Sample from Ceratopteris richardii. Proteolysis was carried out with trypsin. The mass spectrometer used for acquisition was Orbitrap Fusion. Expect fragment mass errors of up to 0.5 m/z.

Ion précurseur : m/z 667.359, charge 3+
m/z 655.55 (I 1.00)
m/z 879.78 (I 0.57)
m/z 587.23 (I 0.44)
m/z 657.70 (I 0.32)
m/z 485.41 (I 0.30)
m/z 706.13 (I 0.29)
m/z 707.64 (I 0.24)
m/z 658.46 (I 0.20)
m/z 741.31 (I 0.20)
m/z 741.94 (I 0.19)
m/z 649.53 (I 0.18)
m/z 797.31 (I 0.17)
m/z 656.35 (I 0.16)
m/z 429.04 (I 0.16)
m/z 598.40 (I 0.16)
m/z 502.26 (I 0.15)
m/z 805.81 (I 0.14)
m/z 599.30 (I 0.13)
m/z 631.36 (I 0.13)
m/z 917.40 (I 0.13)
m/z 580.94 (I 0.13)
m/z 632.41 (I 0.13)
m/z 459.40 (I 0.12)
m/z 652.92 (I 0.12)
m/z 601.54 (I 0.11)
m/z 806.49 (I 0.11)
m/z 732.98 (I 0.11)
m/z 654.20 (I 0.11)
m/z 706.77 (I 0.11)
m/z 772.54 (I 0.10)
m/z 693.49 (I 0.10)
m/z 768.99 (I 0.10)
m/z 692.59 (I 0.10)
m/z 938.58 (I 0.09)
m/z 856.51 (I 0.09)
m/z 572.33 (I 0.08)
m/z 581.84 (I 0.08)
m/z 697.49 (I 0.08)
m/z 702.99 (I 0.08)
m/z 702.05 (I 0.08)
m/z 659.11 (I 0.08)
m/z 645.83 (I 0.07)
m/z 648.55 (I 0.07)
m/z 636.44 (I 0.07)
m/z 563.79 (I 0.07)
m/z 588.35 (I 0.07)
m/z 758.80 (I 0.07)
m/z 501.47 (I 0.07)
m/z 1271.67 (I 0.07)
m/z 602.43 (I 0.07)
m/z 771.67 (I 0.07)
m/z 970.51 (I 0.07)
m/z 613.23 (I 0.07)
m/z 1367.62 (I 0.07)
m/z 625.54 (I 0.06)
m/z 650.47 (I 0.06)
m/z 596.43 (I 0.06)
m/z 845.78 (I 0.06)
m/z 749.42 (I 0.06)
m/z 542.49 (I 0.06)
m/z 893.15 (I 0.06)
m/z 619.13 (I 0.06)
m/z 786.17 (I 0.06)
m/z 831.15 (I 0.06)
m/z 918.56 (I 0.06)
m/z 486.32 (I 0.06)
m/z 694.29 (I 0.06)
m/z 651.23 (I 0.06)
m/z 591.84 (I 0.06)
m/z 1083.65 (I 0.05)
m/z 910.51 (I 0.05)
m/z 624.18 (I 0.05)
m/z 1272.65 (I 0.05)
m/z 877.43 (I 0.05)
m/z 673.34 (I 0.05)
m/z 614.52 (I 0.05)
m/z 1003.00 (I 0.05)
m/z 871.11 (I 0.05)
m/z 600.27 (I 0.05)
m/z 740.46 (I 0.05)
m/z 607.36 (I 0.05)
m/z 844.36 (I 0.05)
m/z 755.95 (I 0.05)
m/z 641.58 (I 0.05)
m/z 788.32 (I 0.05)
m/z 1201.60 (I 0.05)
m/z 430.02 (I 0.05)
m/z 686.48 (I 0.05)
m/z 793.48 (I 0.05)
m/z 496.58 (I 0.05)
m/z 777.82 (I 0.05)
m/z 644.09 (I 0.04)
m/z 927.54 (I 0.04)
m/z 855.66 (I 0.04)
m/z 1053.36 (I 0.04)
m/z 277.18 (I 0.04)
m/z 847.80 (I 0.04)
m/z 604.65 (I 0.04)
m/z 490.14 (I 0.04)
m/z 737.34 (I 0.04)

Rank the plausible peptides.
{"ELFEAFHFPNGLLPLQK": 0.99}

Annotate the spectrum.
879.78: y(15)++
485.41: y(4)
706.13: y(12)++
741.31: y(13)++
598.40: y(5)
502.26: b(8)-H2O++ or b(4)-NH3
805.81: y(14)++
693.49: y(6)-H2O or b(12)-NH3++
856.51: b(7)-H2O
572.33: b(5)-H2O
702.05: b(12)++
563.79: y(10)++
486.32: y(4) 13C
737.34: b(6)

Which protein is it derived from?
Uncharacterized protein (KP509_13G068900, A0A8T2TGH0), residues 36 to 52.